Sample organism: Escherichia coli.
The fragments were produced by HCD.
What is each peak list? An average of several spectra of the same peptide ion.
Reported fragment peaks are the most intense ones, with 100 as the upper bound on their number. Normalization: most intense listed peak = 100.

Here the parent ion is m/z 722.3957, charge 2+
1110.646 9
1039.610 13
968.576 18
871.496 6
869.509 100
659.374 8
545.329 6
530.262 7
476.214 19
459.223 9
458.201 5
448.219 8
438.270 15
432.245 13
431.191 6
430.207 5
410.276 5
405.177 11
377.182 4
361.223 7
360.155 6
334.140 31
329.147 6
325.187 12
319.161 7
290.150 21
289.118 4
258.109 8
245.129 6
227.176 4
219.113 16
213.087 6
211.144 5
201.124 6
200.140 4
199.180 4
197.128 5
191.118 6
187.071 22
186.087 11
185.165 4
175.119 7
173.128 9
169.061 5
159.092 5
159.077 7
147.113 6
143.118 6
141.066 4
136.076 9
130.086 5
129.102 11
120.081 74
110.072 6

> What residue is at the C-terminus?
K, that is, lysine.

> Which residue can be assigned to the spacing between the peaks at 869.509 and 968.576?
The interval measures 99.067 and matches valine (V), residue mass 99.068.

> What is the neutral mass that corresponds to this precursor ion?
Mass (neutral) 1442.777 Da, computed as (m/z − 1.00728) × 2.

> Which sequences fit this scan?
GQ(+0.98)FAAVPLNILGDK [99%]

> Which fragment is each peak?
- F immonium, 120.081
- y1-H2O, 129.102
- y1-NH3, 130.086
- y1, 147.113
- a2, 159.077
- b2-H2O, 169.061
- b2, 187.071
- int FA-CO, 191.118
- int VP, 197.128
- int IL-CO, 199.180
- int PL, 211.144
- int FA, 219.113
- int IL, 227.176
- int FAA, 290.150
- y3, 319.161
- int PLN, 325.187
- b3, 334.140
- a4, 377.182
- b4, 405.177
- y4, 432.245
- int PLNI, 438.270
- a5, 448.219
- b5-H2O, 458.201
- b5, 476.214
- y5, 545.329
- y6, 659.374
- y8, 869.509
- y9, 968.576
- y10, 1039.610
- y11, 1110.646